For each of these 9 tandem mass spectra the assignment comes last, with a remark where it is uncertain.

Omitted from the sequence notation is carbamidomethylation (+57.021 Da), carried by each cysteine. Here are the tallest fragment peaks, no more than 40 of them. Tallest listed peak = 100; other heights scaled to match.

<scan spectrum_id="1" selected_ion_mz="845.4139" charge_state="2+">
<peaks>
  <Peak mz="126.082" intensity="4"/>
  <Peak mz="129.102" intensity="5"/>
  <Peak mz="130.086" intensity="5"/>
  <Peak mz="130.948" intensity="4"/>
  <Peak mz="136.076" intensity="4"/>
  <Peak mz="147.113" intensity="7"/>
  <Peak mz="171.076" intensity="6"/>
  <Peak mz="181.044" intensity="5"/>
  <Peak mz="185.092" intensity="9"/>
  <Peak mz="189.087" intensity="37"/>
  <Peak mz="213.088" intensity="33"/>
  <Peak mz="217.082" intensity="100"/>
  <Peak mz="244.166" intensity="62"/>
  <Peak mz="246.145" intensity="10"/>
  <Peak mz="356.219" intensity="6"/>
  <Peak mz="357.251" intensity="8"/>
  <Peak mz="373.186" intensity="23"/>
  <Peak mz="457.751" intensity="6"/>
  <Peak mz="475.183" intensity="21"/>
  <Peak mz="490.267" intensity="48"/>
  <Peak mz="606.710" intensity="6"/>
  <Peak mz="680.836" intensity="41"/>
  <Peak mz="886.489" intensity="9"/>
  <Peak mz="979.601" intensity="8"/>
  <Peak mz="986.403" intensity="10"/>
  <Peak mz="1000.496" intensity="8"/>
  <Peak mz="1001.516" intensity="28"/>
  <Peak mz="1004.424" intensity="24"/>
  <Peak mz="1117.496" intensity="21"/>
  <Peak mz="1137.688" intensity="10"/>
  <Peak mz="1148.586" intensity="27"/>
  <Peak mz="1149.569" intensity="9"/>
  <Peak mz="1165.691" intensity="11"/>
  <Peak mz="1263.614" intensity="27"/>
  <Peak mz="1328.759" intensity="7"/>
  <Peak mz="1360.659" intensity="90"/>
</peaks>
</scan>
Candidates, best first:
1. SELPDFDEETGLLPK (99%)
Labelled peaks:
ion	m/z
y1	147.113
y2	244.166
y3	357.251
y8	886.489
y9	1001.516
y10	1148.586
y11	1263.614
y12	1360.659
y12++	680.836
b2	217.082
y1-H2O	129.102
y1-NH3	130.086
a2	189.087
internal-PD-CO	185.092
internal-PD	213.088
internal-PDFD	475.183

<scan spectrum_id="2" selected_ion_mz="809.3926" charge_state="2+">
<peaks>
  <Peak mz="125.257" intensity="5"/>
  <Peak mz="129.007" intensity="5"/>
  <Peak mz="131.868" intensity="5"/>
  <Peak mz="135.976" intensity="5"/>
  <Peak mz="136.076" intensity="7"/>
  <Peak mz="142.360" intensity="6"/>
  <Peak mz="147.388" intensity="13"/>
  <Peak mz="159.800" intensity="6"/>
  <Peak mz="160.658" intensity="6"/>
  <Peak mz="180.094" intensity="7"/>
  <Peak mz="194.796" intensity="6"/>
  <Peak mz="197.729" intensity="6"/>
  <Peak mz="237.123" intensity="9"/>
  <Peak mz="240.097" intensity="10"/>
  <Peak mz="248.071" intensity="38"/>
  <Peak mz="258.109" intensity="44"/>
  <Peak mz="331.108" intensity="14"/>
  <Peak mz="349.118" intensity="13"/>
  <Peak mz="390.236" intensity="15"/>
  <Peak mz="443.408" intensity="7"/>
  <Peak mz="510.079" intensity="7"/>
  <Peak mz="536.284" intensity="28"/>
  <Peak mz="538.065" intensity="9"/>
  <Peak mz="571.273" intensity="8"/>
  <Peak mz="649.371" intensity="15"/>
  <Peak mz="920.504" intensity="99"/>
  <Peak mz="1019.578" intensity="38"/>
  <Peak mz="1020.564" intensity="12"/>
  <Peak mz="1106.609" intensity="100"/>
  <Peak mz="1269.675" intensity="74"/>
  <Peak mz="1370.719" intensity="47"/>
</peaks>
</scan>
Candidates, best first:
1. SCTYSVTTNTLSGVK (90%)
Labelled peaks:
ion	m/z
y4	390.236
y9	920.504
y10	1019.578
y11	1106.609
y12	1269.675
y13	1370.719
b2	248.071
b3	349.118
b3-H2O	331.108
imm Y	136.076

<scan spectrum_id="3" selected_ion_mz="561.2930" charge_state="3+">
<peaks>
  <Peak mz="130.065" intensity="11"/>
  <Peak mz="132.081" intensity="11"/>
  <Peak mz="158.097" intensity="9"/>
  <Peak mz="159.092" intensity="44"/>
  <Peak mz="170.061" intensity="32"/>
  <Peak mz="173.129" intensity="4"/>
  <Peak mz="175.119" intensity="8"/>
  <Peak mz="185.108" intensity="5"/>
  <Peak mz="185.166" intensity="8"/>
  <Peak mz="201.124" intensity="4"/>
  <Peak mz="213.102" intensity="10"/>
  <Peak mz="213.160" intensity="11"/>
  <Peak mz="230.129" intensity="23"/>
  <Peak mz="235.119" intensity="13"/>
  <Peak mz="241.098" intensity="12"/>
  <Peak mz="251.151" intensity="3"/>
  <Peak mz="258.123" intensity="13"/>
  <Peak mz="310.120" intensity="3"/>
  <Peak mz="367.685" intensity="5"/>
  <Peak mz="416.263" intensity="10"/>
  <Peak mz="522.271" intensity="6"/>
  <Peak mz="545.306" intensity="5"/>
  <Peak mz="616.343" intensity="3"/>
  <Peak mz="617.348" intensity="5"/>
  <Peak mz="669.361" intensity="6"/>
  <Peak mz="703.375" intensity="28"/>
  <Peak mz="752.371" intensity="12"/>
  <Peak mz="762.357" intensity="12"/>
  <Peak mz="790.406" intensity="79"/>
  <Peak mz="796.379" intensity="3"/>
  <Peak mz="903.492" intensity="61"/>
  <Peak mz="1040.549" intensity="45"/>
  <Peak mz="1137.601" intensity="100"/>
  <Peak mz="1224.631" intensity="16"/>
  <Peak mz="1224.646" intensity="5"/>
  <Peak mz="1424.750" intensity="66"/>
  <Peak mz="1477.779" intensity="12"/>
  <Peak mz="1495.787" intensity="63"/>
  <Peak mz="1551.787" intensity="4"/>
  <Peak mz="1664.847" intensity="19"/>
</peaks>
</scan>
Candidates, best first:
1. WASLSPHLSSAEGLAR (99%)
Labelled peaks:
ion	m/z
y1	175.119
y4	416.263
y5	545.306
y6	616.343
y7	703.375
y8	790.406
y9	903.492
y10	1040.549
y11	1137.601
y12	1224.631
y13++	669.361
y14	1424.750
y15	1495.787
b2	258.123
y15-H2O	1477.779
a2	230.129
internal-SL-CO	173.129
internal-SL	201.124
internal-PH	235.119
internal-HL	251.151
internal-PHLSS	522.271
imm W	159.092

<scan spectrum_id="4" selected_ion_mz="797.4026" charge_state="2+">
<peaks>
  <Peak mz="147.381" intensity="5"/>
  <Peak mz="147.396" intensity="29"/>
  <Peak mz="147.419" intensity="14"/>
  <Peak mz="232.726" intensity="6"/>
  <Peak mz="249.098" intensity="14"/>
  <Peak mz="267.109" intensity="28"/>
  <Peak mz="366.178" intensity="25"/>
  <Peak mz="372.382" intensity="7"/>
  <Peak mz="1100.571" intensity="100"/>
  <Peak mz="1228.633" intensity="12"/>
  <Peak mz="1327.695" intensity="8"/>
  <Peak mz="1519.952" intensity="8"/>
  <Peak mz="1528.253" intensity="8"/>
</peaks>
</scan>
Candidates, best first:
1. EHVQPTLSEAAQQR (60%)
Labelled peaks:
ion	m/z
y10	1100.571
y11	1228.633
y12	1327.695
b2	267.109
b3	366.178
b2-H2O	249.098

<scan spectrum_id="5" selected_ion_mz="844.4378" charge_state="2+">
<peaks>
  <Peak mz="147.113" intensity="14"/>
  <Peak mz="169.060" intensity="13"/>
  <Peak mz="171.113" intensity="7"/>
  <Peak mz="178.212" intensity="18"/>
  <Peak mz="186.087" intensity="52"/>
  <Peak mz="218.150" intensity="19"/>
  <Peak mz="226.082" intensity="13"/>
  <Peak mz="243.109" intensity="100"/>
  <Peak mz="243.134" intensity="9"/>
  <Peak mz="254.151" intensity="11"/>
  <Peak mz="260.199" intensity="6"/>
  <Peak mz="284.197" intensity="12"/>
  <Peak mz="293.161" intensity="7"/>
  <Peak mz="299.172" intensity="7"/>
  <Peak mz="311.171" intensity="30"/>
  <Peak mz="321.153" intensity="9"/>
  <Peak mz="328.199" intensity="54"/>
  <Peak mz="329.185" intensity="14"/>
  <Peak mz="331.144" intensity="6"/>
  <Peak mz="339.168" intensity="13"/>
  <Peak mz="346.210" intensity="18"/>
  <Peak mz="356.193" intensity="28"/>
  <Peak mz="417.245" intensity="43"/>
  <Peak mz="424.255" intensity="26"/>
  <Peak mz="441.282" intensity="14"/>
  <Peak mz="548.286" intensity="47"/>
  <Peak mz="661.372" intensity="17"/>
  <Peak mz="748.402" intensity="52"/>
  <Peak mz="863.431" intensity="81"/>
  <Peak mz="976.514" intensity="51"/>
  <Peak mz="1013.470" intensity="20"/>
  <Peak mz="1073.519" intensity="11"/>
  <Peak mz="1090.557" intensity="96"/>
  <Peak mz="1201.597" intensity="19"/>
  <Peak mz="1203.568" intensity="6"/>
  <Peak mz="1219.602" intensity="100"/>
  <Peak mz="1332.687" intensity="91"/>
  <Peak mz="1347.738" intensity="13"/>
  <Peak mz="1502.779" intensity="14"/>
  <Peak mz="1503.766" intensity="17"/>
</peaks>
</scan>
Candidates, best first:
1. GQGLIENLDSLMAQAK (99%)
Labelled peaks:
ion	m/z
y1	147.113
y2	218.150
y3	346.210
y4	417.245
y5	548.286
y6	661.372
y7	748.402
y8	863.431
y9	976.514
y10	1090.557
y11	1219.602
y12	1332.687
y14	1502.779
b2	186.087
b3	243.109
b4	356.193
y3-H2O	328.199
y3-NH3	329.185
y11-H2O	1201.597
b2-NH3	169.060
b3-NH3	226.082
b4-NH3	339.168
internal-GL	171.113
internal-IE	243.134
internal-GLI	284.197
internal-QGL	299.172
internal-MAQ	331.144

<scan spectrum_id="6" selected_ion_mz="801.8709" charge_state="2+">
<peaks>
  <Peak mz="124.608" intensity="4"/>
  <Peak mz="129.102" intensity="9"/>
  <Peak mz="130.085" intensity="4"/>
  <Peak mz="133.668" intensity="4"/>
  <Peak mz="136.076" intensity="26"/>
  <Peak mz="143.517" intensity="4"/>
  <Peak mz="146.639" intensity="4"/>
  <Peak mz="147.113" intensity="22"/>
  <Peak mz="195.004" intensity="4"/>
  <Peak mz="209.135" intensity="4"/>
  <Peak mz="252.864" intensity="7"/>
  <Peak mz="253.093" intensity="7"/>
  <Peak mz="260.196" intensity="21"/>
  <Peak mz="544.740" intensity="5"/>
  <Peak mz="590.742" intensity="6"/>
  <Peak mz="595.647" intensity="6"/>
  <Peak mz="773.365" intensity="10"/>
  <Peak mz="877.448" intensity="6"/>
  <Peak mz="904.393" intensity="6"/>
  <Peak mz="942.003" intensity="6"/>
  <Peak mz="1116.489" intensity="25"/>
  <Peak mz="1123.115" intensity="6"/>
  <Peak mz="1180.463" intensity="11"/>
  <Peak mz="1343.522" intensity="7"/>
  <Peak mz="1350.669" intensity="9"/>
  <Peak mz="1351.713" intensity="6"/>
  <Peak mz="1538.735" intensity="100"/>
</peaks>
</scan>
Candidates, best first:
1. GMLREDAMM[Oxidation]EYLK (75%)
2. GMLREDAM[Oxidation]MEYLK (10%)
Positional isomers that this scan does not fully resolve.
Labelled peaks, assuming the first:
ion	m/z
y1	147.113
y2	260.196
b7	773.365
b8	904.393
b10	1180.463
b10++	590.742
b11	1343.522
y1-H2O	129.102
y1-NH3	130.085
y11-CH4SO	1350.669
imm Y	136.076

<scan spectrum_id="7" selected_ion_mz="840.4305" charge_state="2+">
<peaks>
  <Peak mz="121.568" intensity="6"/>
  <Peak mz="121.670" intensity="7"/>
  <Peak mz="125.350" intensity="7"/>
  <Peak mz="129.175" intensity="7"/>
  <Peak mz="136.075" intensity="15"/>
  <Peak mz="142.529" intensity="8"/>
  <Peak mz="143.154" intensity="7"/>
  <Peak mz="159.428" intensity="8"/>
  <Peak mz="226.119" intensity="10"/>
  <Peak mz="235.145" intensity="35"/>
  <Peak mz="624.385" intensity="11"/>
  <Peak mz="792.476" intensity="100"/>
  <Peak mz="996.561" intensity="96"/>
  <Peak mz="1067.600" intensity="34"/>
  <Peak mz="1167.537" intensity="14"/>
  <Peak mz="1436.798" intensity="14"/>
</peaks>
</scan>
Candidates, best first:
1. NESGPQAGFPAPAAPLR (90%)
Labelled peaks:
ion	m/z
y6	624.385
y8	792.476
y10	996.561
y11	1067.600
internal-PQ	226.119

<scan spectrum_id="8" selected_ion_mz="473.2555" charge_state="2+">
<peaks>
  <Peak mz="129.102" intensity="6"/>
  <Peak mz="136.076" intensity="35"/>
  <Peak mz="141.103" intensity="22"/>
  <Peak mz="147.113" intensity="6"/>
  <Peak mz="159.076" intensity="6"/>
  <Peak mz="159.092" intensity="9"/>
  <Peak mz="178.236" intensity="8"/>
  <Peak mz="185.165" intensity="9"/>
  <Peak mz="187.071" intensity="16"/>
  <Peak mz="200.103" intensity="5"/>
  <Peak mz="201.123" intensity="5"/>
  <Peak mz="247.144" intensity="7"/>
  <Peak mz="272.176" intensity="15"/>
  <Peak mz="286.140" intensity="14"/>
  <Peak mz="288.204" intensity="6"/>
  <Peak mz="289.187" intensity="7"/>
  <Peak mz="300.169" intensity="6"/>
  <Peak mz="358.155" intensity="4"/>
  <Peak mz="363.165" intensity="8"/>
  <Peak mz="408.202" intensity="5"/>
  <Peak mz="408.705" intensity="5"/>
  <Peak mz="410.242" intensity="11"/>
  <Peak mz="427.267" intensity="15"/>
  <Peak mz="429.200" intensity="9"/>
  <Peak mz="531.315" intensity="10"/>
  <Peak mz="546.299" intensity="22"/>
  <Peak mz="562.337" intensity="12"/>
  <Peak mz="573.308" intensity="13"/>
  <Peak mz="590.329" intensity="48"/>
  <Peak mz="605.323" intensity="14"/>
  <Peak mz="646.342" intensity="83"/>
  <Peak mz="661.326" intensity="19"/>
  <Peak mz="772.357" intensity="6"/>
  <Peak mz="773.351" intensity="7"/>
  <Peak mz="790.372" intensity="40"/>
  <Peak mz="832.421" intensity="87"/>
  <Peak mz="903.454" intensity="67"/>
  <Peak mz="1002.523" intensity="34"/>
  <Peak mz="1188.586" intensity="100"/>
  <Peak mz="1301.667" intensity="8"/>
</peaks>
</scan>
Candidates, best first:
1. IWDLEAAK (98%)
Labelled peaks:
ion	m/z
y1	147.113
y3	289.187
y5	531.315
y6	646.342
y7	832.421
b2	300.169
y1-H2O	129.102
y2-NH3	201.123
y7-NH3++	408.202
a2	272.176
internal-DLEA	429.200
imm W	159.092

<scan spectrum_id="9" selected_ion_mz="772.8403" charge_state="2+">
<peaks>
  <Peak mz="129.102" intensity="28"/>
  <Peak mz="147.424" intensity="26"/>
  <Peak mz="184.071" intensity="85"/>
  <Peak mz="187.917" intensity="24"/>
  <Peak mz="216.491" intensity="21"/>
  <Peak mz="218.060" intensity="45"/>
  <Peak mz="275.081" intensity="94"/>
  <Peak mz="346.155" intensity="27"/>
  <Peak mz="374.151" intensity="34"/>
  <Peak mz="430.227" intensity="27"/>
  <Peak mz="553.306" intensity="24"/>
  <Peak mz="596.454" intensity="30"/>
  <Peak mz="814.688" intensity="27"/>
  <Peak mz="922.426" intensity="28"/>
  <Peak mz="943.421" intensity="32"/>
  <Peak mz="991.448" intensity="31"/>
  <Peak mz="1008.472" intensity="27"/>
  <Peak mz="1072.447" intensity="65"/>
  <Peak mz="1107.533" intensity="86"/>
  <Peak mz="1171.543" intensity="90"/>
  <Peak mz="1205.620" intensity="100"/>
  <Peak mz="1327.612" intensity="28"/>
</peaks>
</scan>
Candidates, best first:
1. GCGVVEFTNSEAM[Oxidation]K (90%)
Labelled peaks:
ion	m/z
y8	943.421
y9	1072.447
y10	1171.543
y12	1327.612
b2	218.060
b3	275.081
b4	374.151
y1-H2O	129.102
y9-CH4SO	1008.472
y10-CH4SO	1107.533
a4	346.155

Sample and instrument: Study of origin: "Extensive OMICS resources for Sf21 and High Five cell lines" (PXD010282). Organisms in this study: Spodoptera frugiperda and Trichoplusia ni. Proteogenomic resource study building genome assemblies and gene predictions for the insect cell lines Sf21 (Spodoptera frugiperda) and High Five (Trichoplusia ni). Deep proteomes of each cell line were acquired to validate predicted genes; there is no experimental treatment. The digestion used trypsin. Where isotope peaks gave a fragment's charge, it was converted to its singly charged m/z.